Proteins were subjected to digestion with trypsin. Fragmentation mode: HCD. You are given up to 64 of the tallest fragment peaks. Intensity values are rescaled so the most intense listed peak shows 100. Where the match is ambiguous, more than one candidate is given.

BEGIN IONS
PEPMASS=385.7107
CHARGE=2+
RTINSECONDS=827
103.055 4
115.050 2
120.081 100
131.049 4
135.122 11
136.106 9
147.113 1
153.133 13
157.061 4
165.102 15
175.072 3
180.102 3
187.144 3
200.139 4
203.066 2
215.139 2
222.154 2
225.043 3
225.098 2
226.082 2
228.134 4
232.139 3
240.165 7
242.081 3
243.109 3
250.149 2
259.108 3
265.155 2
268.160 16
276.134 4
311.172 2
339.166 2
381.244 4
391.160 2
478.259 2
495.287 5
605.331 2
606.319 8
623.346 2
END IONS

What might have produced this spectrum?
  FGADINK[Label:13C(6)]: fairly confident

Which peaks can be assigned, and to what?
  120.081 imm(F)
  135.122 y1-18
  136.106 y1-17
  153.133 y1
  200.139 IN-28 internal
  228.134 IN internal
  250.149 y2-17
  276.134 b3
  391.160 b4
  478.259 y4-17
  495.287 y4
  605.331 y6-18
  606.319 y6-17
  623.346 y6

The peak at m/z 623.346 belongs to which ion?
The m/z 623.346 peak is y6, meaning the last 6 residues (GADINK), charge 1+.